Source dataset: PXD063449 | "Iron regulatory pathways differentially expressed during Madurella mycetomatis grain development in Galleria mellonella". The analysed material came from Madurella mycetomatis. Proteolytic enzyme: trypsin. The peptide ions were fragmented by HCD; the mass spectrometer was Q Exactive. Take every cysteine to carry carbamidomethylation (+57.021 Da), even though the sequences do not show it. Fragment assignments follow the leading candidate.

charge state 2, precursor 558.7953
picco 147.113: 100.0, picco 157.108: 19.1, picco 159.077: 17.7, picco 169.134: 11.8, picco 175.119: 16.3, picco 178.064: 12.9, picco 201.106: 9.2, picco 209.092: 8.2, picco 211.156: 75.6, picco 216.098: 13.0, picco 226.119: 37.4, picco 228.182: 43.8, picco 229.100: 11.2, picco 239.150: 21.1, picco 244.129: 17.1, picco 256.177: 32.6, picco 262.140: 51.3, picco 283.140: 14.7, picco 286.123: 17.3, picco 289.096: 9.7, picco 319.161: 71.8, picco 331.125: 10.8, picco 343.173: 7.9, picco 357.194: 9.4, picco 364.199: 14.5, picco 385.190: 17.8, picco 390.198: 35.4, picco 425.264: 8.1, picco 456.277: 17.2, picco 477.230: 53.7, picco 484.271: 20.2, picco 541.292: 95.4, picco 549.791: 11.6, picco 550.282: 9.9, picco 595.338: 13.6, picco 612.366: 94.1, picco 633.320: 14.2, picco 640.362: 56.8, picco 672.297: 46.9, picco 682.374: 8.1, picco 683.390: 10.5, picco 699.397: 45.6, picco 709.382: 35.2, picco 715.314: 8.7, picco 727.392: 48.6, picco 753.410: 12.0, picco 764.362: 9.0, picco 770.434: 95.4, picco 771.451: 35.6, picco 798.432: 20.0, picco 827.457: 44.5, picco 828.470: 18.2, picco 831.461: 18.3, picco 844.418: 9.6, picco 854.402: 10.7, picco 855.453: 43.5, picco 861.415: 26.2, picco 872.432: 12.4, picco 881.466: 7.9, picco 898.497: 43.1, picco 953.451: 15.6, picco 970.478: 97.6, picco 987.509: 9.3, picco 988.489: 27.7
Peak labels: y1 at 147.11, b10 at 970.48, a8 at 770.43, b5 at 541.29, a6 at 612.37, y3 at 319.16, b6 at 640.36, y5 at 477.23, y2 at 262.14, b7 at 727.39, a7 at 699.40, a9 at 827.46, a2 at 228.18, b9 at 855.45, y4 at 390.20, b7-18 at 709.38, b2 at 256.18, y9 at 861.42, b2-17 at 239.15, b4 at 484.27, b8 at 798.43, int VPMG at 385.19, int SA at 159.08, int PMG at 286.12, a4 at 456.28, y2-18 at 244.13, b10-17 at 953.45, b7(2+) at 364.20, y7 at 633.32, int SAG at 216.10, precursor-18(2+) at 549.79, int PM at 229.10, int SAGD at 331.13, precursor-17(2+) at 550.28, int PM-28 at 201.11, y8 at 764.36
What it could be:
- RVPMGVSAGDK - confident
Modified residues: none; Elemental formula: C46H81N15O15S; Precursor mass error: +0.3 ppm; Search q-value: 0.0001; Taxon: Madurella mycetomatis; Neutral mass: 1115.576 Da; Residues whose order the peaks leave open: R1-V2